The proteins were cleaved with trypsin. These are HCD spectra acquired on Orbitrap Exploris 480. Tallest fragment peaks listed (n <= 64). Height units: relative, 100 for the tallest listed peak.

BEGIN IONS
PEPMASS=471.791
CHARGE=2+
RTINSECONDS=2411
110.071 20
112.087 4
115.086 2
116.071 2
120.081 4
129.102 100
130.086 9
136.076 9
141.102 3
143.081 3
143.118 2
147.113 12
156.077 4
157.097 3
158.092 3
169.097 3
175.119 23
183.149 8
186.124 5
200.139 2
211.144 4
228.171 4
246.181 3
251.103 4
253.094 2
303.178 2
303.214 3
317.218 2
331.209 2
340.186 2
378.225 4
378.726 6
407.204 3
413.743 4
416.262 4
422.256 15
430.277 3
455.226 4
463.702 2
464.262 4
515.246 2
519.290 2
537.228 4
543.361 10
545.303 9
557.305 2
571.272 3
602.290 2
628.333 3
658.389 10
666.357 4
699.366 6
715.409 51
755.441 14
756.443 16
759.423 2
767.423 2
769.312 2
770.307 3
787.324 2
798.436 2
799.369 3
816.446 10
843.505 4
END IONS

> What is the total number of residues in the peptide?
9 residues in total.

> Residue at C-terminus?
R = arginine.

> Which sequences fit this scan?
VKGDIVGVR
Confidence in the match: confident, 99%

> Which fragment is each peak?
175.119 (y1), 331.209 (y3), 430.277 (y4), 543.361 (y5), 658.389 (y6), 715.409 (y7), 843.505 (y8), 422.256 (y8++), 228.171 (b2), 158.092 (y1-NH3), 413.743 (y8-NH3++), 211.144 (b2-NH3), 112.087 (imm R-NH3)
Probably mixed in: KGDVDLAVK (2+, m/z 472.77): 147.113 (y1), 186.124 (b2), 246.181 (y2), 317.218 (y3), 515.246 (b5), 628.333 (b6), 699.366 (b7), 759.423 (y7), 798.436 (b8), 816.446 (y8)